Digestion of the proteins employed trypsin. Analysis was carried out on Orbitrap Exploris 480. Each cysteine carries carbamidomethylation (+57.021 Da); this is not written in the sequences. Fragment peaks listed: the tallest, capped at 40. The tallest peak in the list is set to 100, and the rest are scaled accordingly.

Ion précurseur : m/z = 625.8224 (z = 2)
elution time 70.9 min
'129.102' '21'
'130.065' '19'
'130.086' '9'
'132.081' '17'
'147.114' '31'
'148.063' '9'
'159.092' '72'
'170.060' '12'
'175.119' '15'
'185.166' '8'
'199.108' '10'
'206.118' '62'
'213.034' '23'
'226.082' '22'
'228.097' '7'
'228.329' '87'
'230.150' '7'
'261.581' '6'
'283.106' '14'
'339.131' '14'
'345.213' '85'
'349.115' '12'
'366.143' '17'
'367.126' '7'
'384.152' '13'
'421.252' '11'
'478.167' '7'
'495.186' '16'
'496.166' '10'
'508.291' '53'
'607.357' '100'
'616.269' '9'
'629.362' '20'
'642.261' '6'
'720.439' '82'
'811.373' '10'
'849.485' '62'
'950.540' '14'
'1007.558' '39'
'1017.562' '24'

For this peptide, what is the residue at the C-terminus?
R = arginine.

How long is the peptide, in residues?
11 amino acid residues.

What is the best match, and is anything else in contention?
1. ENGTEIVSFVR, probability 0.99

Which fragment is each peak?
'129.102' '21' ?
'130.065' '19' ?
'130.086' '9' ?
'132.081' '17' ?
'147.114' '31' ?
'148.063' '9' ?
'159.092' '72' ?
'170.060' '12' ?
'175.119' '15' y1
'185.166' '8' ?
'199.108' '10' ?
'206.118' '62' ?
'213.034' '23' ?
'226.082' '22' b2-H2O
'228.097' '7' ?
'228.329' '87' ?
'230.150' '7' ?
'261.581' '6' ?
'283.106' '14' b3-H2O
'339.131' '14' ?
'345.213' '85' ?
'349.115' '12' ?
'366.143' '17' ?
'367.126' '7' ?
'384.152' '13' b4-H2O
'421.252' '11' y3
'478.167' '7' ?
'495.186' '16' ?
'496.166' '10' ?
'508.291' '53' y4
'607.357' '100' y5
'616.269' '9' ?
'629.362' '20' ?
'642.261' '6' ?
'720.439' '82' y6
'811.373' '10' ?
'849.485' '62' y7
'950.540' '14' y8
'1007.558' '39' y9
'1017.562' '24' ?

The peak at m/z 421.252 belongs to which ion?
The peak at m/z 421.252 is y3: the last 3 residues (FVR), charge 1+.

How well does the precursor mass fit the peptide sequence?
Theoretical m/z 625.8224; mass error 0.0 ppm.

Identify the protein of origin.
Elongation factor Ts (tsf, A0AAX2J2T0), residues 250 to 260.